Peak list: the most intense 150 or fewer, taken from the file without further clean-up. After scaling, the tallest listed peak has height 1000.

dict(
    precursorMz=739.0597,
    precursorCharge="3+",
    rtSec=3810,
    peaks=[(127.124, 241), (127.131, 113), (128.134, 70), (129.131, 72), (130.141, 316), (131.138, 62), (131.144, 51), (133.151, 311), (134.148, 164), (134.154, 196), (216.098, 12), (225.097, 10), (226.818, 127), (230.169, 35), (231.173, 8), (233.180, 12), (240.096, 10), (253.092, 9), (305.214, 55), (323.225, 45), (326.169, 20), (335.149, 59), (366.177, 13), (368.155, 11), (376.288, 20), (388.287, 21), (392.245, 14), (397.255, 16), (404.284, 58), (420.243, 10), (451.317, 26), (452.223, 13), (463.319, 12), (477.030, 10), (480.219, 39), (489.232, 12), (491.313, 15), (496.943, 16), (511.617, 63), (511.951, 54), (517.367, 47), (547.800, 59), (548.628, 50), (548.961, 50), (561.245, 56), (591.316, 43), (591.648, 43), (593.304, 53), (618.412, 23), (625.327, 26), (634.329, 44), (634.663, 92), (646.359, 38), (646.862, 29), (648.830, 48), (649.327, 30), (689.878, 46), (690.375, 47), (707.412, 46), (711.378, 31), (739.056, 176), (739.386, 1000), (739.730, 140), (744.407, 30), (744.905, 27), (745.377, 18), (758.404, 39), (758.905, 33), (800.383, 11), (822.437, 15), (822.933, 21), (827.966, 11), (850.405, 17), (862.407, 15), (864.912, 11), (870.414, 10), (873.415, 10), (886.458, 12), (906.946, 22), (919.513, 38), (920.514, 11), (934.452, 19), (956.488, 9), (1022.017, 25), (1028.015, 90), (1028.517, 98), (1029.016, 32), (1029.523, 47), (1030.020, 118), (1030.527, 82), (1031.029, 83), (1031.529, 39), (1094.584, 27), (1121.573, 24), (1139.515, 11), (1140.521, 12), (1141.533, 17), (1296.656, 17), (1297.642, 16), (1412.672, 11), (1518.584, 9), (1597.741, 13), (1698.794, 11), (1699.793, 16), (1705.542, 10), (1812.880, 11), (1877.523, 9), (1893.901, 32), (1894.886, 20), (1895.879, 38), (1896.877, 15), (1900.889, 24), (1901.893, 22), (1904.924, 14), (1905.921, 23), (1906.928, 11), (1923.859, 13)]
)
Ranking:
* (tmtpro)-VLTWDSDTK(tmtpro)PEC(cam)R (0.99)
Chemical formula: C84[13C]14H157N21[15N]4O30S; Share of listed intensity explained: 40%; Residues the ladder does not order: W4-D5, S6-D7, T8-K9, P10-E11, C12-R13
Fragment ions: 130.141 [tag reporter] | 133.151 [tag reporter] | 127.124 [tag reporter] | 134.154 [tag reporter] | 739.056 [precursor^3] | 134.148 [tag reporter] | 127.131 [tag reporter] | 129.131 [tag reporter] | 128.134 [tag reporter] | 131.138 [tag reporter] | 547.800 [y6^2] | 335.149 [y2] | 404.284 [b1] | 561.245 [y4] | 305.214 [cleaved tag] | 131.144 [tag reporter] | 648.830 [y8^2] | 517.367 [b2] | 919.513 [b5] | 649.327 [y8^2 iso1] | 1094.584 [y6] | 1121.573 [b7] | 618.412 [b3] | 376.288 [a1] | 1296.656 [y8] | 1699.793 [y11 iso1] | 1597.741 [y10] | 920.514 [b5 iso1] | 827.966 [b9^2] | 1698.794 [y11]

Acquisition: Protein digestion was performed with trypsin. MS used: Orbitrap Fusion Lumos.